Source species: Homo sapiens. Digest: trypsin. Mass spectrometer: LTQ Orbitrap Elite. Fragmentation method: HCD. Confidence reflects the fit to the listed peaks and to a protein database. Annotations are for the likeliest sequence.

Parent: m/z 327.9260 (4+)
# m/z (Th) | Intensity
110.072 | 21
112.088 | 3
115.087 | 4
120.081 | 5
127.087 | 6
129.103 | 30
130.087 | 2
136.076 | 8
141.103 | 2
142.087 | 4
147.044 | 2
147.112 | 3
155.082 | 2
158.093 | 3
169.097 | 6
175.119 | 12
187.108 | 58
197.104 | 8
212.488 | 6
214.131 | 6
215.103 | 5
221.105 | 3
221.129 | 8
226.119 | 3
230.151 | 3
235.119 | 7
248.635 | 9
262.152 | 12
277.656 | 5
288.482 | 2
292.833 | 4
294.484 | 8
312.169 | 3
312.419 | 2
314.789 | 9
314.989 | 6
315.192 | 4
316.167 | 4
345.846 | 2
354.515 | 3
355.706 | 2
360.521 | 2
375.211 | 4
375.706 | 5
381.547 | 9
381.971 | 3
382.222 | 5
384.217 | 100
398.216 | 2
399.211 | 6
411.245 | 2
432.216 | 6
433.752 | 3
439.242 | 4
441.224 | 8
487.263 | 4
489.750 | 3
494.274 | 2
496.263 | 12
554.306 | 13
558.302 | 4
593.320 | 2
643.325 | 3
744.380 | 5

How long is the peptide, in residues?
Peptide length = 11 residues.

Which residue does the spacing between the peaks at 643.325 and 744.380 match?
With a residue mass of 101.048, threonine (T) matches the gap of 101.055.

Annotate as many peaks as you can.
110.072: H immonium, 112.088: R-NH3 immonium, 120.081: F immonium, 158.093: y1-NH3, 175.119: y1, 230.151: b2, 248.635: y4++, 262.152: y2, 294.484: y7+++, 360.521: y9+++, 398.216: b7-H2O++, 399.211: y3, 432.216: y7-H2O++, 441.224: y7++, 489.750: y8++, 496.263: y4, 643.325: y5, 744.380: y6

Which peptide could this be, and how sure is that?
{"TKTPHTFPHSR": "very strong"}

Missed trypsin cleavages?
1 skipped, after K2.

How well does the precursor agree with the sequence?
Against the calculated m/z of 327.9256, the error is +1.1 ppm.

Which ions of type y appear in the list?
y1, y2, y3, y4, y5, y6, y7, y8 and y9.